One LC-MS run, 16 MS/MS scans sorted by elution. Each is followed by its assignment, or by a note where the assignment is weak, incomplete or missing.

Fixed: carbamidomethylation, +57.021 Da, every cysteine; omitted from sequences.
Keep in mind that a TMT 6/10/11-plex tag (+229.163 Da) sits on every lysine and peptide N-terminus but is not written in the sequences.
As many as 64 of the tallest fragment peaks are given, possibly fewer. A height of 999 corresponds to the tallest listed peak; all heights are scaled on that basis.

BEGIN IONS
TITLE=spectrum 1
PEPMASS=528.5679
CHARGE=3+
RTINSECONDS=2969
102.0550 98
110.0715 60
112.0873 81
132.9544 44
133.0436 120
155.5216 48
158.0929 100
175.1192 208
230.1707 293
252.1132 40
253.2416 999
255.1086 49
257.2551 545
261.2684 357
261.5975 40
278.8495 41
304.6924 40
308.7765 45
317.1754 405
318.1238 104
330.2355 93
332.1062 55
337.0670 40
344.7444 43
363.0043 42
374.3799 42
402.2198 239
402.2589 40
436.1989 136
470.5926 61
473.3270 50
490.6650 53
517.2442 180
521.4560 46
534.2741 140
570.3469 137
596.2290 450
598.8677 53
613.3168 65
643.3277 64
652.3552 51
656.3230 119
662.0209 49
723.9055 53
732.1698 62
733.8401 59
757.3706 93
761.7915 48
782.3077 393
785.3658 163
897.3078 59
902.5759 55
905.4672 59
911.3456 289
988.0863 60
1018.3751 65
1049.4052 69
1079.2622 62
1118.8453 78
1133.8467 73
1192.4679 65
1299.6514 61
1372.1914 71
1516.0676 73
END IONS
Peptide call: GDDREWCTCR (99%)
Fragment matches:
m/z 102.0550: E immonium
m/z 112.0873: R-NH3 immonium
m/z 133.0436: C(cam) immonium
m/z 158.0929: y1-NH3+
m/z 175.1192: y1+
m/z 230.1707: cleaved tag
m/z 318.1238: y2-NH3+
m/z 402.2198: b2+
m/z 436.1989: y3+
m/z 517.2442: b3+
m/z 596.2290: y4+
m/z 656.3230: b4-NH3+
m/z 782.3077: y5+
m/z 785.3658: b5-NH3+
m/z 911.3456: y6+

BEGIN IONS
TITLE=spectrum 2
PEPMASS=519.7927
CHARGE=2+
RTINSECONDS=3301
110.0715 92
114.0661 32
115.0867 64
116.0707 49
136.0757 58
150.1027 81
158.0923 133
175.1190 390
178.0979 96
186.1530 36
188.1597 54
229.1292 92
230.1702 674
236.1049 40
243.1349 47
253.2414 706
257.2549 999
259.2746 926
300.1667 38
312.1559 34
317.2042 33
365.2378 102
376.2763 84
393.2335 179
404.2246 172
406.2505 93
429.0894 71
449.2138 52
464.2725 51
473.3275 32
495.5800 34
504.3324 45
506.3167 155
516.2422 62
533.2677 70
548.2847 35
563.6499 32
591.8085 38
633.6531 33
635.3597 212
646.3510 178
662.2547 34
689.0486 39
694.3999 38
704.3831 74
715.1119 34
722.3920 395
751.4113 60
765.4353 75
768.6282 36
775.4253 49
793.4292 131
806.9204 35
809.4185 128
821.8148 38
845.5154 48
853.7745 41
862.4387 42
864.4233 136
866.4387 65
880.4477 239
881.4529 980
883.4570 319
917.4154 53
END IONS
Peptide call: YIESAAR (99%)
Fragment matches:
m/z 136.0757: Y immonium
m/z 158.0923: y1-NH3+
m/z 175.1190: y1+
m/z 229.1292: y2-NH3+
m/z 230.1702: cleaved tag
m/z 300.1667: y3-NH3+
m/z 365.2378: a1+
m/z 393.2335: b1+
m/z 404.2246: y4+
m/z 506.3167: b2+
m/z 516.2422: y5-NH3+
m/z 533.2677: y5+
m/z 635.3597: b3+
m/z 646.3510: y6+
m/z 694.3999: a4+
m/z 704.3831: b4-H2O+
m/z 722.3920: b4+
m/z 765.4353: a5+
m/z 775.4253: b5-H2O+
m/z 793.4292: b5+

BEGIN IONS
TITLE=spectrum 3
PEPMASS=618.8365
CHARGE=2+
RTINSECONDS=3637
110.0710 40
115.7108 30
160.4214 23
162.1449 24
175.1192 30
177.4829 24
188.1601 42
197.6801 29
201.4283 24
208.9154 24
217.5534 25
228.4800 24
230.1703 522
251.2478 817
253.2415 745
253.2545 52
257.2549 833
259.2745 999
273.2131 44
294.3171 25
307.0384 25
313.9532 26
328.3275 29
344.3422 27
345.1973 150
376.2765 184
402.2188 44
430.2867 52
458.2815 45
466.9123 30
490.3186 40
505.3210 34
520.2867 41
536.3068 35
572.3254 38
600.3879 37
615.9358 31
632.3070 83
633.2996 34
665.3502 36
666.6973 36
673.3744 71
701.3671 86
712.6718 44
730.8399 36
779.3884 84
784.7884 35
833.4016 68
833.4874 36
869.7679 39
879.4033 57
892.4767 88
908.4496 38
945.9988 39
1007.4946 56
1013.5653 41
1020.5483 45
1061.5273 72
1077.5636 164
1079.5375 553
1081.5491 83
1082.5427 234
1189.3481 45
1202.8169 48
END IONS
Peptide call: DLAGDCK (80%); else something else (20%)
Fragment matches:
m/z 230.1703: cleaved tag
m/z 345.1973: b1+
m/z 376.2765: y1+
m/z 430.2867: a2+
m/z 458.2815: b2+
m/z 536.3068: y2+
m/z 673.3744: a5+
m/z 701.3671: b5+
m/z 779.3884: y5+
m/z 892.4767: y6+

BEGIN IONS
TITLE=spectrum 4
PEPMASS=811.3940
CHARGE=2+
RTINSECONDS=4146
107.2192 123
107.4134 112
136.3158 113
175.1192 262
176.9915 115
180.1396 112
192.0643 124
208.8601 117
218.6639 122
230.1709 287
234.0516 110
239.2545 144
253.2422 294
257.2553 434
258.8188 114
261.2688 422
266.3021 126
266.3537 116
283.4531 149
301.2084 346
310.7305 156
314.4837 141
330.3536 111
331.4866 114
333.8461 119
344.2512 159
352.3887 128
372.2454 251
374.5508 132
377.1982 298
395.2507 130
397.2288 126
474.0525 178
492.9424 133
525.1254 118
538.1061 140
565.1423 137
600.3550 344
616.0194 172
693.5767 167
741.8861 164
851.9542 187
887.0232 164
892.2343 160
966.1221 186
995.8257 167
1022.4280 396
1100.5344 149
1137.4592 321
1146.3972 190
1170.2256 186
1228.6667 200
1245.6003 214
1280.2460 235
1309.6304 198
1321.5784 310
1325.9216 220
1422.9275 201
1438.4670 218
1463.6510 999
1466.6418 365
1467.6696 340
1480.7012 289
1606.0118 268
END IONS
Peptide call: AALDGNSGGSADAMR (90%)
Fragment matches:
m/z 175.1192: y1+
m/z 230.1709: cleaved tag
m/z 301.2084: b1+
m/z 344.2512: a2+
m/z 372.2454: b2+
m/z 377.1982: y3+
m/z 600.3550: b4+
m/z 1022.4280: y11+
m/z 1137.4592: y12+
m/z 1245.6003: b12+
m/z 1321.5784: y14+

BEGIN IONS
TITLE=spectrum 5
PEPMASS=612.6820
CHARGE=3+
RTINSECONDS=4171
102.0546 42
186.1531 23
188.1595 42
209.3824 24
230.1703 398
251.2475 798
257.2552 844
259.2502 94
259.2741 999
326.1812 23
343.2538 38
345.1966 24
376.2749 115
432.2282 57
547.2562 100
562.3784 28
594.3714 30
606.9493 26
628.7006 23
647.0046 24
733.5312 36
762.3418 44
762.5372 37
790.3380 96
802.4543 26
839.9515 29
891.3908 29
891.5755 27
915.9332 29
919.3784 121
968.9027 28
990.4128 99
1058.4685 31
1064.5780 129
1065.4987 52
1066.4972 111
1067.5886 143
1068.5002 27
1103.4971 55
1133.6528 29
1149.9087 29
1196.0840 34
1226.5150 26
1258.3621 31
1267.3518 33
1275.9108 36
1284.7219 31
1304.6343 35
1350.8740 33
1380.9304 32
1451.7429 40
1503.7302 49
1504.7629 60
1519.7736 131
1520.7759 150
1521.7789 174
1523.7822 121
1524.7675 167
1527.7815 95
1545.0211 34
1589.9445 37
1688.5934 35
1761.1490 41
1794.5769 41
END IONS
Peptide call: SDDNEEALKK (90%)
Fragment matches:
m/z 102.0546: E immonium
m/z 230.1703: cleaved tag
m/z 376.2749: y1+
m/z 432.2282: b2+
m/z 547.2562: b3+
m/z 733.5312: y2+
m/z 762.3418: a5+
m/z 790.3380: b5+
m/z 891.3908: a6+
m/z 919.3784: b6+
m/z 990.4128: b7+
m/z 1103.4971: b8+

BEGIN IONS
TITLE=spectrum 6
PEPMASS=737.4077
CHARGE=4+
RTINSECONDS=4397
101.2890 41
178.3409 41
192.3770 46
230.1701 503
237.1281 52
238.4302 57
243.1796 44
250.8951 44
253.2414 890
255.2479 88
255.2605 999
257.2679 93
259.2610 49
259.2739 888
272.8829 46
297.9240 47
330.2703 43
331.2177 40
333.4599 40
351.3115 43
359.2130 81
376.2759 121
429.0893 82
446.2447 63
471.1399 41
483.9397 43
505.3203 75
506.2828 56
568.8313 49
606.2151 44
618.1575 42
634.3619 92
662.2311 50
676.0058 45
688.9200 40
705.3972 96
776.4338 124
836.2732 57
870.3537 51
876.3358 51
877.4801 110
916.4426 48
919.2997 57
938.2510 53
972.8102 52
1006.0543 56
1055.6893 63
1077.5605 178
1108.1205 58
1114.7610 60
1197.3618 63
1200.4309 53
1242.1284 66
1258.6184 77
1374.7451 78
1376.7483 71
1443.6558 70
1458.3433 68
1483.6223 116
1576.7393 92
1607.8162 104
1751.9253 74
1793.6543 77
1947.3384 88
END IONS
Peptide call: ESPQKEEEPKAETAAEEK (90%)
Fragment matches:
m/z 230.1701: cleaved tag
m/z 331.2177: a1+
m/z 359.2130: b1+
m/z 376.2759: y1+
m/z 446.2447: b2+
m/z 505.3203: y2+
m/z 634.3619: y3+
m/z 705.3972: y4+
m/z 776.4338: y5+
m/z 877.4801: y6+
m/z 1077.5605: y8+

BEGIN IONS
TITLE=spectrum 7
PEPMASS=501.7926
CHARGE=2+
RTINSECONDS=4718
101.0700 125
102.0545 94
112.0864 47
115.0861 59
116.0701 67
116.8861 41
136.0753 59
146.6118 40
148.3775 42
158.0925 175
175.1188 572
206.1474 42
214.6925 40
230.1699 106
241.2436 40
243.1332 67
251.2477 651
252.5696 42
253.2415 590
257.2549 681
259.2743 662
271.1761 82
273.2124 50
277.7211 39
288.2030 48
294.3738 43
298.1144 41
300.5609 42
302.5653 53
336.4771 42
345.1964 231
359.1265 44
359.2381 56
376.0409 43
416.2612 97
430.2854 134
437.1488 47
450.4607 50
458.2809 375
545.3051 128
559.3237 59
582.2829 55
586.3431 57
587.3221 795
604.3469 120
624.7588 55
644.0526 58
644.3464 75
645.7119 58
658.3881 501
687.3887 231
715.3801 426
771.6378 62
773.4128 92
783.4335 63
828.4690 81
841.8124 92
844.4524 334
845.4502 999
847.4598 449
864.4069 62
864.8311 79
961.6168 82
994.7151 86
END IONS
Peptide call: DLGEALR (85%); else something else (15%)
Fragment matches:
m/z 102.0545: E immonium
m/z 112.0864: R-NH3 immonium
m/z 158.0925: y1-NH3+
m/z 175.1188: y1+
m/z 230.1699: cleaved tag
m/z 271.1761: y2-NH3+
m/z 288.2030: y2+
m/z 345.1964: b1+
m/z 359.2381: y3+
m/z 430.2854: a2+
m/z 458.2809: b2+
m/z 545.3051: y5+
m/z 644.3464: b4+
m/z 658.3881: y6+
m/z 687.3887: a5+
m/z 715.3801: b5+
m/z 828.4690: b6+

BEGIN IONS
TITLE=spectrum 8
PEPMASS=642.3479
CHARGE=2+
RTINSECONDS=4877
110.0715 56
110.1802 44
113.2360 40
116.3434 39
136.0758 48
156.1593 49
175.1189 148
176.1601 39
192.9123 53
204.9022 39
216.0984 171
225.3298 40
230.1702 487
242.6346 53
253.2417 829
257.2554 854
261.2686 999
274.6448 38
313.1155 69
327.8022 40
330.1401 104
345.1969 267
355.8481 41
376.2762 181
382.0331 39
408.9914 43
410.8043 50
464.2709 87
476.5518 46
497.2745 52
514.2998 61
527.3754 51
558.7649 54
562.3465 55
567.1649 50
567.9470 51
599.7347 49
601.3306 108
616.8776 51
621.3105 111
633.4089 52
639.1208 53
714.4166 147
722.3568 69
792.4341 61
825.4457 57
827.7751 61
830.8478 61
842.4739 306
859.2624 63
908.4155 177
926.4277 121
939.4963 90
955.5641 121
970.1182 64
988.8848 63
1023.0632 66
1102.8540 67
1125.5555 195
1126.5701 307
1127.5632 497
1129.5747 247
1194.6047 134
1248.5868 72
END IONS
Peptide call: DFETADK (90%)
Fragment matches:
m/z 230.1702: cleaved tag
m/z 345.1969: b1+
m/z 376.2762: y1+
m/z 464.2709: a2+
m/z 562.3465: y3+
m/z 621.3105: b3+
m/z 722.3568: b4+
m/z 792.4341: y5+
m/z 908.4155: b6+
m/z 939.4963: y6+

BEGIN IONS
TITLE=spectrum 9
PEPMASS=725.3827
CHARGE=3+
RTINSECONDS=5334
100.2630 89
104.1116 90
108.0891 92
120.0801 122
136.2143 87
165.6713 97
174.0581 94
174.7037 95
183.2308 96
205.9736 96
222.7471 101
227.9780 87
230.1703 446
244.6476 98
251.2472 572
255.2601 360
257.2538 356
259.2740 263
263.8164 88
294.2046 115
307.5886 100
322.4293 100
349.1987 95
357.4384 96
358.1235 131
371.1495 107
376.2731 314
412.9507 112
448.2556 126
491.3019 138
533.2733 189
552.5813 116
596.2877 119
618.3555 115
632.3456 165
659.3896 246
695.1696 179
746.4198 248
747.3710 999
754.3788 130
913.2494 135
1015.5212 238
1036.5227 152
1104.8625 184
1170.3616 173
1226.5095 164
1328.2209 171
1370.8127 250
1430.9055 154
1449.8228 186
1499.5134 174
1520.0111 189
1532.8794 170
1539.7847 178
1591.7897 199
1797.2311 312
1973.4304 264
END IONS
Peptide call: ESSVDPVAQQSASPADK (90%)
Fragment matches:
m/z 230.1703: cleaved tag
m/z 376.2731: y1+
m/z 491.3019: y2+
m/z 533.2733: b3+
m/z 632.3456: b4+
m/z 659.3896: y4+
m/z 746.4198: y5+
m/z 747.3710: b5+
m/z 1015.5212: y8-NH3+

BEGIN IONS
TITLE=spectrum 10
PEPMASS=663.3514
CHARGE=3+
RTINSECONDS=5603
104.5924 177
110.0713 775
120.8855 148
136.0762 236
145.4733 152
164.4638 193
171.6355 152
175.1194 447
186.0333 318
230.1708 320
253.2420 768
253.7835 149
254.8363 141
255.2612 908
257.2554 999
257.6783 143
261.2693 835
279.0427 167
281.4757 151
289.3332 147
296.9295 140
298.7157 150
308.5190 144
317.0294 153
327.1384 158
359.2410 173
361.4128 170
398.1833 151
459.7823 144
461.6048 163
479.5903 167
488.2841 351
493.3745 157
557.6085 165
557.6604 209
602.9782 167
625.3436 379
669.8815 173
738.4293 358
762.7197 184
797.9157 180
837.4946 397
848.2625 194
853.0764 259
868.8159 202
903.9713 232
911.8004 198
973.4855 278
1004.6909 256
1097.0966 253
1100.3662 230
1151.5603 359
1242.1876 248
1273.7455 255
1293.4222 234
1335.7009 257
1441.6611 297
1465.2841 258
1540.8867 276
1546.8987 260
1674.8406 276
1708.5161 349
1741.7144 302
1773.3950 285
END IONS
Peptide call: QYREETDVIHEALR (90%)
Fragment matches:
m/z 110.0713: H immonium
m/z 136.0762: Y immonium
m/z 175.1194: y1+
m/z 230.1708: cleaved tag
m/z 359.2410: y3+
m/z 488.2841: y4+
m/z 625.3436: y5+
m/z 738.4293: y6+
m/z 837.4946: y7+
m/z 1151.5603: b7+

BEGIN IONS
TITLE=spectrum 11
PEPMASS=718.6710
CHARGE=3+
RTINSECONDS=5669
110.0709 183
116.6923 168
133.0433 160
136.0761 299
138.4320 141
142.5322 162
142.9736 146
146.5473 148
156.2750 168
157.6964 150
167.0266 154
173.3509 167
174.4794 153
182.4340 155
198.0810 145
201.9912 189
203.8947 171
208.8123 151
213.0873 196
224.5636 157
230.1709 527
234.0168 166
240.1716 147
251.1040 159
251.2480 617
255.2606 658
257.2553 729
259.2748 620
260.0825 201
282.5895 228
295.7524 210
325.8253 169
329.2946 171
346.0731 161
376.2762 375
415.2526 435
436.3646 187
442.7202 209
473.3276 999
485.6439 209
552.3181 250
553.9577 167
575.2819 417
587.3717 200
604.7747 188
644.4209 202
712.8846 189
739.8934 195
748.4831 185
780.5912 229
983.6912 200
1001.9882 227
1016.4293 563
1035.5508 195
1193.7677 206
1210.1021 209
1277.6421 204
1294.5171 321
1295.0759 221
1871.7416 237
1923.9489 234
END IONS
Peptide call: GQCPDNDYDCINPK (99%)
Fragment matches:
m/z 133.0433: C(cam) immonium
m/z 136.0761: Y immonium
m/z 230.1709: cleaved tag
m/z 376.2762: y1+
m/z 415.2526: b2+
m/z 473.3276: y2+
m/z 575.2819: b3+
m/z 587.3717: y3+
m/z 1016.4293: b7+
m/z 1294.5171: b9+

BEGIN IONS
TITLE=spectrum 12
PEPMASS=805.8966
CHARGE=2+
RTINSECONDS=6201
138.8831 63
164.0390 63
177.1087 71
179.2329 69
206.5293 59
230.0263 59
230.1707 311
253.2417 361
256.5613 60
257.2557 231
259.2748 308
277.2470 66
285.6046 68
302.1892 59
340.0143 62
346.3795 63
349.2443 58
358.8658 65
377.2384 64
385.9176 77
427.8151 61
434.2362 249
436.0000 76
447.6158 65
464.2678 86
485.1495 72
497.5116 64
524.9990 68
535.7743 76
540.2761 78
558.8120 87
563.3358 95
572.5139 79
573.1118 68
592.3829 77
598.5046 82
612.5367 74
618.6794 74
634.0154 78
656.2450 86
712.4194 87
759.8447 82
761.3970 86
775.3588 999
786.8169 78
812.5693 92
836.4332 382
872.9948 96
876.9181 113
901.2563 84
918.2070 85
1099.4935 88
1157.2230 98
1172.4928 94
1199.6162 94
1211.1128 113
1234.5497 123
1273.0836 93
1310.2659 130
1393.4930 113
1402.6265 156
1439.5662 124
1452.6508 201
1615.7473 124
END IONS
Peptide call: FSVSADPEDATSR (90%)
Fragment matches:
m/z 230.1707: cleaved tag
m/z 349.2443: a1+
m/z 377.2384: b1+
m/z 434.2362: y4+
m/z 464.2678: b2+
m/z 563.3358: b3+
m/z 775.3588: y7+
m/z 836.4332: b6+
m/z 1234.5497: y12+

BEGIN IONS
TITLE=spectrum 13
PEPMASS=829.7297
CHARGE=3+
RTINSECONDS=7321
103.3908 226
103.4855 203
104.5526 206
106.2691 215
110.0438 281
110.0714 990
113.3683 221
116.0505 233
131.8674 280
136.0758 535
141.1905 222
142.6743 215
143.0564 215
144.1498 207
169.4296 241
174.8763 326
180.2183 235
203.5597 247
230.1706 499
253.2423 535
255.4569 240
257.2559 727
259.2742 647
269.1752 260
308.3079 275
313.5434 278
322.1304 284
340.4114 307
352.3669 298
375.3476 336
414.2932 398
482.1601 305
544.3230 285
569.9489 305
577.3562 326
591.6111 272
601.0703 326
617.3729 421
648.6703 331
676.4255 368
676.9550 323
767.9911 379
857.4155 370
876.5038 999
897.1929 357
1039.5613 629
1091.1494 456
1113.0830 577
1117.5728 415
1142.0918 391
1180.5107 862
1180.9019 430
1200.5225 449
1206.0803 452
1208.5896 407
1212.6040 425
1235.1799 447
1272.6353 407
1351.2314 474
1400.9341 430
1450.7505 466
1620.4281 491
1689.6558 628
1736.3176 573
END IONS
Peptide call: ALYVAEYHMGDDEDGKES (90%)
Fragment matches:
m/z 110.0714: H immonium
m/z 136.0758: Y immonium
m/z 230.1706: cleaved tag
m/z 414.2932: b2+
m/z 577.3562: b3+
m/z 676.4255: b4+
m/z 876.5038: b6+
m/z 1039.5613: b7+
m/z 1180.5107: y9+

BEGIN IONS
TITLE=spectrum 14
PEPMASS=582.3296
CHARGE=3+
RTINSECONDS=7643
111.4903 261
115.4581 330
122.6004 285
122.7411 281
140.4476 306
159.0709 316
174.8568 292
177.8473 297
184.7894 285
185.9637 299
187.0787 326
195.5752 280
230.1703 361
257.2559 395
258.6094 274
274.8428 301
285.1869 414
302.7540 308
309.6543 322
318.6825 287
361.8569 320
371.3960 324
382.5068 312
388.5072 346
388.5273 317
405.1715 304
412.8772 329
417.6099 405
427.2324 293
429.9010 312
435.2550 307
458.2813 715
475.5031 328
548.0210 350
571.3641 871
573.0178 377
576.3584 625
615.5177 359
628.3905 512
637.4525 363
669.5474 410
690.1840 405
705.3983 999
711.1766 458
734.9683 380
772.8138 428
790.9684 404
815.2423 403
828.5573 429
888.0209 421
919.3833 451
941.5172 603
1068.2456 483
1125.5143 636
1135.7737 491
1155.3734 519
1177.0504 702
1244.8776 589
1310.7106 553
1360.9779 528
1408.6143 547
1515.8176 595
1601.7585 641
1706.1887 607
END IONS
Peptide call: DLIGPTDVEEAK (99%)
Fragment matches:
m/z 230.1703: cleaved tag
m/z 458.2813: b2+
m/z 571.3641: b3+
m/z 576.3584: y3+
m/z 628.3905: b4+
m/z 705.3983: y4+
m/z 941.5172: b7+

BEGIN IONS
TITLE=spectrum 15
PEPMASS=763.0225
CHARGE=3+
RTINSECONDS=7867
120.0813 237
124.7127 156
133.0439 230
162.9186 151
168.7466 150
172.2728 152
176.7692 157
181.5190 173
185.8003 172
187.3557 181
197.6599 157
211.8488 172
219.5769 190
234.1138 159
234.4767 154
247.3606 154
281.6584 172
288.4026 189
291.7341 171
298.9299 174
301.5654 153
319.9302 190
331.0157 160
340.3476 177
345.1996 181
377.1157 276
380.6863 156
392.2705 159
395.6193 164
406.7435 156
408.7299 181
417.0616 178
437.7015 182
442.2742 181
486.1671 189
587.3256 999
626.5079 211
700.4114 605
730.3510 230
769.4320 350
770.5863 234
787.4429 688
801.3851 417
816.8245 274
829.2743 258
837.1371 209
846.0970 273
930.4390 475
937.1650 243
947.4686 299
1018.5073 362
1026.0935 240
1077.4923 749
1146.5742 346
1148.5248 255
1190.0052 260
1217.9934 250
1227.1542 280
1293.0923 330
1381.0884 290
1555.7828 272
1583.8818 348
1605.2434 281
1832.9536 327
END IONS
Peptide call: DLELSCAQFEATEQNM[Oxidation]R (90%)
Fragment matches:
m/z 120.0813: F immonium
m/z 133.0439: C(cam) immonium
m/z 345.1996: b1+
m/z 587.3256: b3+
m/z 700.4114: b4+
m/z 730.3510: y6-CH4SO+
m/z 769.4320: b5-H2O+
m/z 787.4429: b5+
m/z 801.3851: y7-CH4SO+
m/z 947.4686: b6+
m/z 1018.5073: b7+
m/z 1146.5742: b8+

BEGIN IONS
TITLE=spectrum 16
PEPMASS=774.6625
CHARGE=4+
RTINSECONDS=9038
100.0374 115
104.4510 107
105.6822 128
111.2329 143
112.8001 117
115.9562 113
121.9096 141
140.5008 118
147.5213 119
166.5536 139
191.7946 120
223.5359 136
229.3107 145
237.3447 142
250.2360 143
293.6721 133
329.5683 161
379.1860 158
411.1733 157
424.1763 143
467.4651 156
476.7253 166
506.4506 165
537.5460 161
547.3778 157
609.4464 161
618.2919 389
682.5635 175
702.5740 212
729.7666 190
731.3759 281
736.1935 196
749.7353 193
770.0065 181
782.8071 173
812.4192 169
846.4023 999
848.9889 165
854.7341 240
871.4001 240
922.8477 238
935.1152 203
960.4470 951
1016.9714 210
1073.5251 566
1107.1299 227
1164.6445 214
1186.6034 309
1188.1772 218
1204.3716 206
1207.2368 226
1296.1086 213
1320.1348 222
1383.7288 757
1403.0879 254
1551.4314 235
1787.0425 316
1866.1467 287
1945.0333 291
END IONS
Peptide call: ESDGIDNIIVVDNVPEVGPDRQEK (90%)
Fragment matches:
m/z 618.2919: b4+
m/z 731.3759: b5+
m/z 846.4023: b6+
m/z 960.4470: b7+
m/z 1073.5251: b8+
m/z 1186.6034: b9+
m/z 1383.7288: y10+

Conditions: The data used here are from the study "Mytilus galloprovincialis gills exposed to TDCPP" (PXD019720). The analysed material came from Mytilus galloprovincialis. Experimental condition: run type: fraction series; material: gills; mixed conditions: control, solvent control (acetone) and TDCPP 10 µg/L at 7 and 28 days; extract: high pH reversed-phase peptide fraction; fraction: fraction 2. Proteins were proteolysed with trypsin. Measured on LTQ Orbitrap Elite.